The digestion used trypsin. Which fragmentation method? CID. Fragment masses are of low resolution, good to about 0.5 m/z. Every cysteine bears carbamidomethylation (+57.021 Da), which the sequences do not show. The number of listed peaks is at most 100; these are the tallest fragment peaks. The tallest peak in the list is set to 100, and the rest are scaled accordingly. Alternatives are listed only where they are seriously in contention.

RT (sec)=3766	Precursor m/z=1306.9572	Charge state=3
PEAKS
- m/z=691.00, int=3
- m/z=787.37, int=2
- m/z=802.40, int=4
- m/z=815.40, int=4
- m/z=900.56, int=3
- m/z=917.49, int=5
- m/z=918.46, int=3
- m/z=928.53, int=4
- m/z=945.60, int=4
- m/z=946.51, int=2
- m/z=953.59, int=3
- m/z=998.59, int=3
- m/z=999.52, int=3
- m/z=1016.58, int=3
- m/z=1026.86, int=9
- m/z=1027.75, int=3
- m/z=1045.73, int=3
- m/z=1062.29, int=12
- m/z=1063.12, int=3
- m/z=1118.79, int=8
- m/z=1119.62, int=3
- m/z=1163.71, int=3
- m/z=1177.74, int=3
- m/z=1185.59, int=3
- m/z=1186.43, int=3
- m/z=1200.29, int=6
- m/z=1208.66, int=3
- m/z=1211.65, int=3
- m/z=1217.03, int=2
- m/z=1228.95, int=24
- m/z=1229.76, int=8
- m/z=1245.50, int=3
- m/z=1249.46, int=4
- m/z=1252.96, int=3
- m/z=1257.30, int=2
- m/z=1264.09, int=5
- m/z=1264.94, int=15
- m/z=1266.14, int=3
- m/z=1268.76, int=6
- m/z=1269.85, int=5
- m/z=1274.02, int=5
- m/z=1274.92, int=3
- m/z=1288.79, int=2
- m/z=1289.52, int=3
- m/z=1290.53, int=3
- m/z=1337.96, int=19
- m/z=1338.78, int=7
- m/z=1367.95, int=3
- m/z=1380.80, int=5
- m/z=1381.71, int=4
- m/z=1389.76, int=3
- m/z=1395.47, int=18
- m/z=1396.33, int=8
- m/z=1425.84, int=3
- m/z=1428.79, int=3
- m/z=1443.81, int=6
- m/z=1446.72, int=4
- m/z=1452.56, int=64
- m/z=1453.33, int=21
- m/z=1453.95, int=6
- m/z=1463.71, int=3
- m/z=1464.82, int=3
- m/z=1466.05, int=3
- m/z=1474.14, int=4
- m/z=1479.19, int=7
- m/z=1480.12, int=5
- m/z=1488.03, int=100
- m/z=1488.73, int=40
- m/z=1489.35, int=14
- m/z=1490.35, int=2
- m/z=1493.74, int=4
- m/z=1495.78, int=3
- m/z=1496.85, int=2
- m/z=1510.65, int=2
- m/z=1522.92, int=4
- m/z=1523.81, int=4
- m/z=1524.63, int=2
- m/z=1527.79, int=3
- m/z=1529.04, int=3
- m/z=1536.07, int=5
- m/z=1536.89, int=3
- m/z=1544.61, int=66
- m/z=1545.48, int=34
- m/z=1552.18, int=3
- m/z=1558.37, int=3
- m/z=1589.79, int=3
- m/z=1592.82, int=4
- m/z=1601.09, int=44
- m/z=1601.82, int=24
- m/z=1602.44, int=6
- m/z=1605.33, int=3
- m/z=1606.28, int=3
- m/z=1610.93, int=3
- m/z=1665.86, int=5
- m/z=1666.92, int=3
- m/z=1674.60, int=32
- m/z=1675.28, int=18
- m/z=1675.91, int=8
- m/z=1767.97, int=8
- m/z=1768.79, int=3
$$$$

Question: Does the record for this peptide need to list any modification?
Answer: None.

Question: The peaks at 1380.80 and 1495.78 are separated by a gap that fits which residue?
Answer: That is a gap of 114.98, so it matches aspartate (D) (residue mass 115.03).

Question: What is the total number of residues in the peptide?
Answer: Length: 34 residues.

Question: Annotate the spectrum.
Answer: 802.40: y6 | 1208.66: y9 +YKD | 1380.80: y11 +AT | 1495.78: y12 +D | 1026.86: y17++ | 1062.29: y18++ +A | 1228.95: y21++ +GYL | 1337.96: y23++ +FA | 1395.47: y24++ +D | 1452.56: y25++ +N | 1488.03: y26++ +A | 1544.61: y27++ +L | 1601.09: y28++ +L | 1674.60: y29++ +F | 945.60: b8 | 1016.58: b9 +A | 1245.50: b11 +ND | 1463.71: b13 +FA | 946.51: b8 iso1 | 1381.71: y11 iso1 | 1496.85: y12 iso1

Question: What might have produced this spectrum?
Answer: VGNDWFLLANDFAGYLAAQEEVDATYKDQAEWLR
P(correct): 0.99
Close rivals: none found

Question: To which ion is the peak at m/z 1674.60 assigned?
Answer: What appears at m/z 1674.60 is y29++, namely the last 29 residues (FLLANDFAGYLAAQEEVDATYKDQAEWLR), charge 2+.

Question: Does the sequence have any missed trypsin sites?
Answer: The sequence shows 1: after K27.